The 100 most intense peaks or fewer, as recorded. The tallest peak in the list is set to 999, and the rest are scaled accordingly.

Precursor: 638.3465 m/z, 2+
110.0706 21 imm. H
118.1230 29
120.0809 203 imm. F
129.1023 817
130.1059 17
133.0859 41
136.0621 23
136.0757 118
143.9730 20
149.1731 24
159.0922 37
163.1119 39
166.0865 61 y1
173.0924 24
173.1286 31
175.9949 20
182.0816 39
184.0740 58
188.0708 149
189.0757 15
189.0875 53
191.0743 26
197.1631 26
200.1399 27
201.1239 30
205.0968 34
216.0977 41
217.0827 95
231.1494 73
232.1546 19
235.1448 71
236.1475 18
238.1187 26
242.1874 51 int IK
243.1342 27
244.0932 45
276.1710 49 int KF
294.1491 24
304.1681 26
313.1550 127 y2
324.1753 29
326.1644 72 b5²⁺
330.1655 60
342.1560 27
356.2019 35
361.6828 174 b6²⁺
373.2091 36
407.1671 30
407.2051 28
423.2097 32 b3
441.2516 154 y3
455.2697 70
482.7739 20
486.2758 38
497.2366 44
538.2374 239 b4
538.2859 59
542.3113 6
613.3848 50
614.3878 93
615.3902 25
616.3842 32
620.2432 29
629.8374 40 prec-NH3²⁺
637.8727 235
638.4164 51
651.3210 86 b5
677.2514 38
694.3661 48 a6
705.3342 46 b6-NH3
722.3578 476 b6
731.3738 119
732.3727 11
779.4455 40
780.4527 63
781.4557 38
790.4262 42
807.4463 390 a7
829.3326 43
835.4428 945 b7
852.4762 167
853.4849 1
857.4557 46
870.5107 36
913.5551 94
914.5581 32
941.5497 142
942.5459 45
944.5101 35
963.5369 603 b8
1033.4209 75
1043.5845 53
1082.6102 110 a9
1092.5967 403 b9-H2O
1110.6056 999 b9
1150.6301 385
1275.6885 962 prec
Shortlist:
* REHDIAIKFF, 0.99
Precursor error: +1.0 ppm | Matched intensity: 57% | Species: Homo sapiens | Order not shown by the fragments: R1-H3

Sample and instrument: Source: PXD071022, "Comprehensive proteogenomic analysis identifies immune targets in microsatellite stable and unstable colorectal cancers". The sample derives from Homo sapiens. Prep note: protease digestion skipped. Instrument | Orbitrap Ascend.